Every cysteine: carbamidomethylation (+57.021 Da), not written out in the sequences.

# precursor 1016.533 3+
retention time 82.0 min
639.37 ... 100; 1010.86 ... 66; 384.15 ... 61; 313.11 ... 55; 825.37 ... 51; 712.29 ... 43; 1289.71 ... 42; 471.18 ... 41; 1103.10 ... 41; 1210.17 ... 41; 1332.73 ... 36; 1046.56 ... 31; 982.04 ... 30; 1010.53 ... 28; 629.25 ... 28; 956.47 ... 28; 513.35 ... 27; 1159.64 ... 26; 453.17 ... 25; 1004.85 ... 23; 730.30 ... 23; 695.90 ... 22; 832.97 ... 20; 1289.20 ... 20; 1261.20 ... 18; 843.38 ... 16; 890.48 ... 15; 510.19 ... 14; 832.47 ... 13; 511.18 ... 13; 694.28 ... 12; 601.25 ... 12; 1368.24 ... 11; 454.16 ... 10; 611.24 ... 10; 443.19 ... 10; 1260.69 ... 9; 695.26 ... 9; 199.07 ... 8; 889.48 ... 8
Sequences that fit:
  (+26.02)-DGNASGTTLLEALDCILPPTRPTDKPLR | high
Backbone bonds with an ion: 14 of 27 | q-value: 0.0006 | Observed mass: 3046.577 Da | Residues the ladder does not order: D1-G2, A12-D14, C15-I16, P18-D24, K25-R28
Explained peaks: 199.07 (b(2)) | 313.11 (b(3)) | 384.15 (b(4)) | 443.19 (a(5)) | 453.17 (b(5)-H2O) | 454.16 (b(5)-NH3) | 471.18 (b(5)) | 510.19 (b(6)-H2O) | 511.18 (b(6)-NH3) | 513.35 (y(4)) | 601.25 (a(7)) | 611.24 (b(7)-H2O) | 629.25 (b(7)) | 639.37 (y(11)^2) | 695.90 (y(12)^2) | 712.29 (b(8)-H2O) | 730.30 (b(8)) | 825.37 (b(9)-H2O) | 832.47 (y(14)^2) | 832.97 (y(14)^2 M+1) | 843.38 (b(9)) | 956.47 (b(10)) | 982.04 (y(17)^2) | 1010.53 (precursor-H2O^3) | 1010.86 (precursor-NH3^3) | 1046.56 (y(18)^2) | 1103.10 (y(19)^2) | 1159.64 (y(20)^2) | 1210.17 (y(21)^2) | 1260.69 (y(22)^2) | 1289.20 (y(23)^2) | 1289.71 (y(23)^2 M+1) | 1332.73 (y(24)^2) | 1368.24 (y(25)^2)

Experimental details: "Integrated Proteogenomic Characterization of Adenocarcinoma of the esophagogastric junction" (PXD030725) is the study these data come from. Sample organism: Homo sapiens. Sample conditions: material: esophagogastric junction tissue. The enzyme used for digestion was trypsin. The peptides were measured on autoflex.